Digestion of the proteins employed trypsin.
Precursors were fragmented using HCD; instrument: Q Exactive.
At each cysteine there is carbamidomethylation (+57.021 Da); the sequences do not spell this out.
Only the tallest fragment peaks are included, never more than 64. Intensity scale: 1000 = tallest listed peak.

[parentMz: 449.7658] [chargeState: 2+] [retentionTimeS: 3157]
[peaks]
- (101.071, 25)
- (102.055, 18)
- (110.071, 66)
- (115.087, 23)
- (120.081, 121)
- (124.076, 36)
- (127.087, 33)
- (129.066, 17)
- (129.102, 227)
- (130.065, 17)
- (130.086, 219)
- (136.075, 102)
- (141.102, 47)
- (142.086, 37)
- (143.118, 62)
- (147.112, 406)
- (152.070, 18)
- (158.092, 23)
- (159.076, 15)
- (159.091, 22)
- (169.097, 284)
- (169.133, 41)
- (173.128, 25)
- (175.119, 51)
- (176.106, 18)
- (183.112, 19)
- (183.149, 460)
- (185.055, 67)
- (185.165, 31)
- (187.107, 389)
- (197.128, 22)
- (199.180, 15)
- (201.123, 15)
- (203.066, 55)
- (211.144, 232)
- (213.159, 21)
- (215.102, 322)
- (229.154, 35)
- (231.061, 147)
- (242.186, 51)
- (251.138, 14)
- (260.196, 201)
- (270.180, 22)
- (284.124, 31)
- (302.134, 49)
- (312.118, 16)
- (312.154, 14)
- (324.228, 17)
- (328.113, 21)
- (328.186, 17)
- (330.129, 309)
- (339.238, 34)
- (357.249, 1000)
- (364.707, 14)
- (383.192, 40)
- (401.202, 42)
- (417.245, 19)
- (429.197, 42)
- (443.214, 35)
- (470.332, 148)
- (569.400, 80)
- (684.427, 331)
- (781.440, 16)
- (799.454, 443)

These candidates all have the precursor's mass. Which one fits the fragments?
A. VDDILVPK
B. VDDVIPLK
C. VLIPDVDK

VDDVIPLK, candidate B. Matched b and y ions stand at 7 for A, 10 for B and 3 for C.

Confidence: near certain
Ion assignments:
m/z 129.10: y1-H2O
m/z 130.09: y1-NH3
m/z 147.11: y1
m/z 183.15: IP-CO internal
m/z 185.17: VI-CO internal
m/z 187.11: a2
m/z 203.07: DD-CO internal
m/z 211.14: IP internal
m/z 213.16: VI internal
m/z 215.10: b2
m/z 231.06: DD internal
m/z 242.19: y2-H2O
m/z 260.20: y2
m/z 302.13: a3
m/z 312.12: b3-H2O
m/z 324.23: IPL internal
m/z 328.19: DVI internal
m/z 330.13: b3
m/z 339.24: y3-H2O
m/z 357.25: y3
m/z 401.20: a4
m/z 429.20: b4
m/z 443.21: DDVI internal
m/z 470.33: y4
m/z 569.40: y5
m/z 684.43: y6
m/z 781.44: y7-H2O
m/z 799.45: y7